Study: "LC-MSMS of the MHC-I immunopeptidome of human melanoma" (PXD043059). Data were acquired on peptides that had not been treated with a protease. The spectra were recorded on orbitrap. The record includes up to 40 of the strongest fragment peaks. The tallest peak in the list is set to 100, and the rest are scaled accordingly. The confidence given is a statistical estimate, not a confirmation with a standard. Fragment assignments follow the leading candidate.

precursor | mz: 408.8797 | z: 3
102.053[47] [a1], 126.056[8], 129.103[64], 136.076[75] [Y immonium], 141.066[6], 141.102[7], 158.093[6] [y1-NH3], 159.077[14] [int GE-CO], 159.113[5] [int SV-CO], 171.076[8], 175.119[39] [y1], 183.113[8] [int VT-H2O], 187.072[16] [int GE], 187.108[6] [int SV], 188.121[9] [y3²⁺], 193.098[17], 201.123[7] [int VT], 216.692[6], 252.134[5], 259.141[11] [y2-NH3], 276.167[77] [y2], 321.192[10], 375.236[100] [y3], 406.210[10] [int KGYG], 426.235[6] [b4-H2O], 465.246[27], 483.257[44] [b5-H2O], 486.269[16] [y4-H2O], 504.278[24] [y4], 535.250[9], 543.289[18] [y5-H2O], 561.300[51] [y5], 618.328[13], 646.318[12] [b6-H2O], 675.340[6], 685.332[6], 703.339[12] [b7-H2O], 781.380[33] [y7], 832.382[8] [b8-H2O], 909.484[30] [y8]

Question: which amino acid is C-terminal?
The residue is arginine (R).

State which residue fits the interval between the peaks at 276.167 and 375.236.
The gap amounts to 99.069; the matching residue is valine (V) at residue mass 99.068.

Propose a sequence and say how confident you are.
ESVKGYGEVTR
Posterior probability: 99%
Lower-ranked matches: none found